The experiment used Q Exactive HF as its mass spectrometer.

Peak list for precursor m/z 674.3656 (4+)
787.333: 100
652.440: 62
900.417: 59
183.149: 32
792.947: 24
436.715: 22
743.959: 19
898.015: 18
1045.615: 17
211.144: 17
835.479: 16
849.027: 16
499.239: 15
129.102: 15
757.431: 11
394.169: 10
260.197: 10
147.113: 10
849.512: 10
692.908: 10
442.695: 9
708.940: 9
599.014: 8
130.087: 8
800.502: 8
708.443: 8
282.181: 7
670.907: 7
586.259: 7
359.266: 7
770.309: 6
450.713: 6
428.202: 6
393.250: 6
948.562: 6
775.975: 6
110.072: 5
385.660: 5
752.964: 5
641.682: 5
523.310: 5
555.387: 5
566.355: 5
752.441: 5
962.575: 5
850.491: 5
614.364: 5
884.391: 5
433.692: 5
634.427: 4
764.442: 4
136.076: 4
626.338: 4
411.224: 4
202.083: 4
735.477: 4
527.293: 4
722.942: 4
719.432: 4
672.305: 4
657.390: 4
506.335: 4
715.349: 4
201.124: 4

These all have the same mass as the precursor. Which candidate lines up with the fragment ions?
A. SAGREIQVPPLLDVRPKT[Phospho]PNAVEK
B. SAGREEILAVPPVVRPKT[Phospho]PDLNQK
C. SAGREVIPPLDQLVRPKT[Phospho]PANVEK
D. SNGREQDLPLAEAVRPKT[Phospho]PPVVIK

D fits best. Series b and y, matched ions: 1 for A, 1 for B, 1 for C and 18 for D.

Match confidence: 99%
Matched peaks: [(147.113, "y1"), (260.197, "y2"), (359.266, "y3"), (555.387, "y5"), (652.440, "y6"), (657.390, "y11^2"), (692.908, "y12^2"), (757.431, "y13^2"), (792.947, "y14^2"), (898.015, "y16^2"), (599.014, "y16^3"), (202.083, "b2"), (672.305, "b6"), (787.333, "b7"), (394.169, "b7^2"), (900.417, "b8"), (450.713, "b8^2"), (499.239, "b9^2"), (129.102, "y1-H2O"), (130.087, "y1-NH3"), (735.477, "y7-H3PO4"), (708.443, "y13-H3PO4^2"), (743.959, "y14-H3PO4^2"), (800.502, "y15-H3PO4^2"), (849.027, "y16-H3PO4^2"), (770.309, "b7-NH3"), (385.660, "b7-NH3^2"), (183.149, "int LP-CO"), (211.144, "int LP"), (282.181, "int PLA"), (393.250, "int PPVV"), (411.224, "int PLAE"), (506.335, "int PPVVI"), (708.940, "y13-H3PO4^2 M+1")]